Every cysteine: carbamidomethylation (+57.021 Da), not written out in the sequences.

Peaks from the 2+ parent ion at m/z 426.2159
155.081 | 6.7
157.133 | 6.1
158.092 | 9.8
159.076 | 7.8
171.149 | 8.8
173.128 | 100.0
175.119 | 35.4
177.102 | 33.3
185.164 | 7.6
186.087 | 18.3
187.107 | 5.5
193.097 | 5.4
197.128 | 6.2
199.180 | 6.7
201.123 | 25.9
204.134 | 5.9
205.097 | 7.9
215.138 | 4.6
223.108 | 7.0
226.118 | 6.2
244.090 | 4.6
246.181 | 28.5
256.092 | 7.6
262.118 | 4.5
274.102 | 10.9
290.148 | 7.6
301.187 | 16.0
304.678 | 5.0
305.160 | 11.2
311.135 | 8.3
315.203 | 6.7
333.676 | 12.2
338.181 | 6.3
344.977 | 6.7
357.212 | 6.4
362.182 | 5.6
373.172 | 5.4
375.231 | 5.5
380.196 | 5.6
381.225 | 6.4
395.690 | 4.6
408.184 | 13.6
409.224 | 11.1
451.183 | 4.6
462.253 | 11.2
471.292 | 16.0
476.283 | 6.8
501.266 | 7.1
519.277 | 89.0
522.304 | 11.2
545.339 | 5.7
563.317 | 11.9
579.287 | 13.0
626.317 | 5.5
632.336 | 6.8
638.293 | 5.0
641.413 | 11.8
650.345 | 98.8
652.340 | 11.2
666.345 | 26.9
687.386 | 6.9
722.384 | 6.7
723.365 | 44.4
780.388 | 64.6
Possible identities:
  AGGFGSEVK (0.99)
Formula: C37H58N10O13 | Monoisotopic mass: 850.4185 Da | Precursor error: -1.4 ppm | Measured neutral mass: 850.417 Da
Assigned peaks: y2 = 246.181; y4 = 462.253; y5 = 519.277; y6 = 666.345; y6(2+) = 333.676; y7 = 723.365; y8 = 780.388; b3 = 186.087; y3-18 = 357.212; y5-18 = 501.266; a3 = 158.092; internal-GSE-18 = 256.092; internal-GGF = 262.118; internal-GSE = 274.102; internal-GSEV = 373.172

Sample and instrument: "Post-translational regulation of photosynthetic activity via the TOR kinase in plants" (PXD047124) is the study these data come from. This sample is of Nicotiana benthamiana origin. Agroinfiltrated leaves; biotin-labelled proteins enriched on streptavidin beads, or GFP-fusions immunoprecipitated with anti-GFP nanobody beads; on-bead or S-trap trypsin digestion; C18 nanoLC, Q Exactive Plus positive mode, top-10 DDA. Sample conditions: material: leaf; treatment: biotin labelling; time: 30 min; extract: streptavidin enrichment of biotinylated proteins. Protein digestion was performed with trypsin. The fragmentation method was HCD.